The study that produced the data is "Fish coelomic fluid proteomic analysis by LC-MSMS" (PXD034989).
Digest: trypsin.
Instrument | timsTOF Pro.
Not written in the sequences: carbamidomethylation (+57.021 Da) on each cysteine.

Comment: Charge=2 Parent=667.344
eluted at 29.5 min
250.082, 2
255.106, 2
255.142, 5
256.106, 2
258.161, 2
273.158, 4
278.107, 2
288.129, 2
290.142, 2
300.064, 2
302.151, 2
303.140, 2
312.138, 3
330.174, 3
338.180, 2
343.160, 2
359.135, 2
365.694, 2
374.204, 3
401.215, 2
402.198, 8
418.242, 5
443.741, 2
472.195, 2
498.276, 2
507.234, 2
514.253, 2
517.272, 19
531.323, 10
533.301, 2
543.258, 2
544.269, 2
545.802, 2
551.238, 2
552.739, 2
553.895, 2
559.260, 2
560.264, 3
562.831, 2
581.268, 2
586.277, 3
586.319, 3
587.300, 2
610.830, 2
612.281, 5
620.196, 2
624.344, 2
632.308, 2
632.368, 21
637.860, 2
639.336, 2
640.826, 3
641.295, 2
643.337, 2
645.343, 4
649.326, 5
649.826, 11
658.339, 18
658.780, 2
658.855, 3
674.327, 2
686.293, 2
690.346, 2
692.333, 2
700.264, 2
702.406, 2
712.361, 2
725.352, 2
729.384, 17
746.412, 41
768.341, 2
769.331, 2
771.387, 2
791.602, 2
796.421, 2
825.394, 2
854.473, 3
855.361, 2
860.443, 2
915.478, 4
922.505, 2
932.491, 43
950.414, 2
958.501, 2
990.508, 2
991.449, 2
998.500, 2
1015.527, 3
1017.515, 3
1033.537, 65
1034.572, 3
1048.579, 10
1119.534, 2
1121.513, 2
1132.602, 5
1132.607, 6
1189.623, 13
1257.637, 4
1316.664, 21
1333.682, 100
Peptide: GSGVTWNTLKDR
Est. probability: 99%
Theoretical neutral mass: 1332.6786 Da | Bonds covered: 9 of 11 | Precursor neutral mass: 1332.673 Da | Residues the ladder does not order: G1-S2, D11-R12
Peaks accounted for: {"y2": 290.142, "y3": 418.242, "y4": 531.323, "y5": 632.368, "y6": 746.412, "y7": 932.491, "y8": 1033.537, "y8(2+)": 517.272, "y9": 1132.607, "y10": 1189.623, "b5": 402.198, "y3-NH3": 401.215, "y6-NH3": 729.384, "y8-H2O": 1015.527, "y10-H2O(2+)": 586.319, "a5": 374.204, "precursor-H2O(2+)": 658.339, "precursor": 1333.682}